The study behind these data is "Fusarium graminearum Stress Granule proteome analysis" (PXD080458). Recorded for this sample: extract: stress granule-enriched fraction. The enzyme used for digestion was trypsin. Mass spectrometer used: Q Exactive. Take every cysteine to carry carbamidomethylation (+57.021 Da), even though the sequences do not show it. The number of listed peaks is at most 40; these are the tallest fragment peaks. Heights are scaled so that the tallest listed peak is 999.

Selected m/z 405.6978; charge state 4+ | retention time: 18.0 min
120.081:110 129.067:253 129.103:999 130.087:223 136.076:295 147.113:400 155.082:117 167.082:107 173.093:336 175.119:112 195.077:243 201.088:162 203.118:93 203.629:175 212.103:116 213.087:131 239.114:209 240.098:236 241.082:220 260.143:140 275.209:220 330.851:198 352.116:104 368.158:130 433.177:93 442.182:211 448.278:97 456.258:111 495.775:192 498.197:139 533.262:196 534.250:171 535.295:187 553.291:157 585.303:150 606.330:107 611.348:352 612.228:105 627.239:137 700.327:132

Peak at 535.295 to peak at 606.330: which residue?
Gap: 71.035 | Match: alanine (A) | Residue mass: 71.037

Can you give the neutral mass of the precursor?
The neutral mass is 1618.762 Da, from (m/z − 1.00728) × 4.

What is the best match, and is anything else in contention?
QQEEDDRLAEMKK [0.99]

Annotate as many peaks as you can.
| m/z | ion |
|---|---|
| 129.103 | y1-H2O |
| 130.087 | y1-NH3 |
| 147.113 | y1 |
| 203.629 | y3++ |
| 239.114 | b2-H2O |
| 240.098 | b2-NH3 |
| 275.209 | y2 |
| 330.851 | y8+++ |
| 368.158 | b3-H2O |
| 442.182 | b7-H2O++ |
| 456.258 | internal DRLA |
| 495.775 | y8++ |
| 535.295 | y4 |
| 553.291 | y9++ |
| 606.330 | y5 |
| 612.228 | b5-H2O |

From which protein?
RWD domain-containing protein (FUG_LOCUS257748, A0A2H3FTN2, Gibberella zeae), residues 172 to 184.

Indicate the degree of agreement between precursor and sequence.
The calculated value is m/z 405.6978, and the resulting error is 0.0 ppm.

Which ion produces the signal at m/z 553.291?
At m/z 553.291 the ion is y9++, which denotes the last 9 residues (DDRLAEMKK), charge 2+.

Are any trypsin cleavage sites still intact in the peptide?
2 in total, after R7 and K12.